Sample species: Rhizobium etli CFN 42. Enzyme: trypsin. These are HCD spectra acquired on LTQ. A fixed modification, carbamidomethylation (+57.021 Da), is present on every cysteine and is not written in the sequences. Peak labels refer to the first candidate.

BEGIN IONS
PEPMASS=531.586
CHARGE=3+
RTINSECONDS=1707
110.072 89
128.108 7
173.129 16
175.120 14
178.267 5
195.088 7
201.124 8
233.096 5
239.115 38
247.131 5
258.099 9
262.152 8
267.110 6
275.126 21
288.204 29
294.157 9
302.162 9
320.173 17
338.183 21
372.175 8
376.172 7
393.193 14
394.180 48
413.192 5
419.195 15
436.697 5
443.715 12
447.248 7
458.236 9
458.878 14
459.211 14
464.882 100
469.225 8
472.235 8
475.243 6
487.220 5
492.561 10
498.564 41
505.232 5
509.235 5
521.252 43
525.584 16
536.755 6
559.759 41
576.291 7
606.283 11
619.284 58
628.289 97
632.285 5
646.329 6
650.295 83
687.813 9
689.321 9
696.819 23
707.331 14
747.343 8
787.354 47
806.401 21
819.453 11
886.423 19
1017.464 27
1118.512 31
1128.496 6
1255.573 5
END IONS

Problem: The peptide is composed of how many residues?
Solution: 13 residues long.

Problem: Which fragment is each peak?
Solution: 175.120 y1, 262.152 y2, 393.193 y3, 521.252 y4, 650.295 y5, 787.354 y6, 394.180 y6++, 886.423 y7, 443.715 y7++, 1017.464 y8, 509.235 y8++, 1118.512 y9, 559.759 y9++, 1255.573 y10, 628.289 y10++, 419.195 y10+++, 696.819 y11++, 464.882 y11+++, 747.343 y12++, 498.564 y12+++, 201.124 b2, 338.183 b3, 475.243 b4, 576.291 b5, 707.331 b6, 806.401 b7, 472.235 b8++, 536.755 b9++, 632.285 y5-H2O, 619.284 y10-H2O++, 687.813 y11-H2O++, 320.173 b3-H2O, 689.321 b6-H2O, 173.129 a2, 447.248 a4, 525.584 precursor-H2O+++, 233.096 TM internal, 239.115 TH internal, 247.131 HH-CO internal, 267.110 HE internal, 275.126 HH internal, 376.172 THH internal, 469.225 HTMV internal, 110.072 H immonium

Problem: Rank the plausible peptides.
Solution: VTHHTMVHEQMSR [99%]